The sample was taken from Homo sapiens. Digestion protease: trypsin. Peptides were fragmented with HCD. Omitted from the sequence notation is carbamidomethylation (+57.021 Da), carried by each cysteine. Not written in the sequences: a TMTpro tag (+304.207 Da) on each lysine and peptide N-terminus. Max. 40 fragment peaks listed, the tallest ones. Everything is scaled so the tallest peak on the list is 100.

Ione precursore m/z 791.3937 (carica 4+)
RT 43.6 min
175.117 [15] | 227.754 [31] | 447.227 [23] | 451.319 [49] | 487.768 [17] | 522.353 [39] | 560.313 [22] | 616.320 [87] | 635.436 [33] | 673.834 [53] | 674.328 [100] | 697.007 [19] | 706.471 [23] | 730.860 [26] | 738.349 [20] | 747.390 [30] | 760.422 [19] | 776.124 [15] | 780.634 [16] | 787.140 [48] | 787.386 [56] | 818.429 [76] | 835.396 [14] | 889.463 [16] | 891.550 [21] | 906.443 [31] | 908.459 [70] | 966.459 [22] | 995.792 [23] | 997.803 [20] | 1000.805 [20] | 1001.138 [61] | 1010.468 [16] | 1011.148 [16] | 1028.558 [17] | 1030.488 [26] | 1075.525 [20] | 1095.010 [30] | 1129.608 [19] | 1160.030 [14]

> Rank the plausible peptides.
RQQQEEEDLNLEDRGEETVLGGGTR
Conf.: confident, 99%
Alternatives: none

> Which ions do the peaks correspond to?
{"674.328": "b8++", "616.320": "y12++", "908.459": "y17++", "787.386": "parent-NH3++++ isotope", "673.834": "y13++", "787.140": "parent-NH3++++", "1095.010": "y20++", "730.860": "b9++", "1030.488": "y19++", "447.227": "y5+", "560.313": "y6+", "966.459": "b13++", "1075.525": "y11+", "738.349": "y14++", "760.422": "y8+", "487.768": "b5++", "889.463": "y9+", "175.117": "y1+", "835.396": "b18+++"}